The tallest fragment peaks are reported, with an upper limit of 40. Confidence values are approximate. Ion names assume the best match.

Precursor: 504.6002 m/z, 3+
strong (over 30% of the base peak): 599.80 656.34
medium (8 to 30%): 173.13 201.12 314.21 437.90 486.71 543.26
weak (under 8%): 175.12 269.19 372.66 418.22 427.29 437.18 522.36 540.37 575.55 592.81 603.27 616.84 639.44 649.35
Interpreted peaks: y1 +R at 175.12, y6 2+ at 372.66, y7 2+ +E at 437.18, y8 2+ +V at 486.71, y9 2+ +L at 543.26, y10 2+ +L at 599.80, y11 2+ +I at 656.34, y11 3+ at 437.90, b2 +SL at 201.12, b3 +I at 314.21, b4 +L at 427.29, b5 +L at 540.37, b6 +V at 639.44, b5-H2O at 522.36, a2 at 173.13
Assignment: SLILLVEDHDMAR
Estimated confidence: almost certain, 99%
Mods: none; Precursor error: -1.7 ppm; Share of listed intensity explained: 96%; Backbone bonds with an ion: 7 of 12; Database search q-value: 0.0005; Stretches of unproven order: S1-L2, D8-A12

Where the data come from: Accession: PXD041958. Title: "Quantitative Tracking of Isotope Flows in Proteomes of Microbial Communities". The study develops a proteomic stable isotope probing method that identifies and quantifies 15N incorporation into thousands of proteins from microbial community samples. It was validated with acid mine drainage biofilm standards of known 15N enrichment and then used to follow 15N flow from established into regrowing biofilms over time. These runs are repeat injections of one dynamic SIP sample at the first time point. Enzyme: trypsin. Fragmentation: CID; instrument: LTQ Orbitrap Velos.